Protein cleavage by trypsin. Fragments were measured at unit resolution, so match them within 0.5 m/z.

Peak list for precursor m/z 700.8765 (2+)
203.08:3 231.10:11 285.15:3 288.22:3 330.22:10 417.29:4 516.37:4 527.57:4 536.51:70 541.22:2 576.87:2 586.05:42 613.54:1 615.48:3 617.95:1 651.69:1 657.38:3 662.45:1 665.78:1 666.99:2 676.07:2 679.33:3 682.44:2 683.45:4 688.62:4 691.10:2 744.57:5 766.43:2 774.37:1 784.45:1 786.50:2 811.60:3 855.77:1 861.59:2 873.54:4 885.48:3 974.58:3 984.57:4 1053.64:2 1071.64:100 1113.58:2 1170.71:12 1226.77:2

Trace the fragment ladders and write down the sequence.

Neutral precursor mass: 1399.738 Da, from m/z 700.8765 at charge 2+.

y ladder (C-terminus first), start = water + proton (19.018):
y2 288.22: +269.20 = a gap consistent with L/I + R
y3 417.29: +129.07 = E
y4 516.37: +99.08 = V
y5 615.48: +99.11 = V
y6 744.57: +129.09 = E
y7 873.54: +128.97 = E
y8 974.58: +101.04 = T
y9 1071.64: +97.06 = P
y10 1170.71: +99.07 = V
Last y -> MH+ (whole peptide): 230.04 = a gap consistent with D + D, or E + T, or M + V

Reading the b ions from the N-terminus, with a proton (1.007) as the start:
b2 231.10: +230.09 = a gap consistent with D + D, or E + T, or M + V
b3 330.22: +99.12 = V
b 657.38: +327.16 = an unresolved gap
b 885.48: +228.10 = a gap consistent with D + L/I, or E + V, or M + P, or N + N
b 984.57: +99.09 = V
b 1113.58: +129.01 = E
b 1226.77: +113.19 = L/I
Remaining mass between the last b ion and MH+ - H2O: 155.97 = R

That gives [gap 230.09]VPTEEVVELR; these steps do not settle the rest. I and L are not distinguished.

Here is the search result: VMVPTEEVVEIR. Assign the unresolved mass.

230.09 = VM (calculated 230.109)
The whole peptide comes to 1399.738 Da, against 1399.738 measured.

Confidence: 0.99
Peaks accounted for:
203.08 → a(2)
231.10 → b(2)
288.22 → y(2)
330.22 → b(3)
417.29 → y(3)
516.37 → y(4)
536.51 → y(9)++
576.87 → y(10)-H2O++
586.05 → y(10)++
615.48 → y(5)
657.38 → b(6)
744.57 → y(6)
873.54 → y(7)
885.48 → b(8)
974.58 → y(8)
984.57 → b(9)
1053.64 → y(9)-H2O
1071.64 → y(9)
1113.58 → b(10)
1170.71 → y(10)
1226.77 → b(11)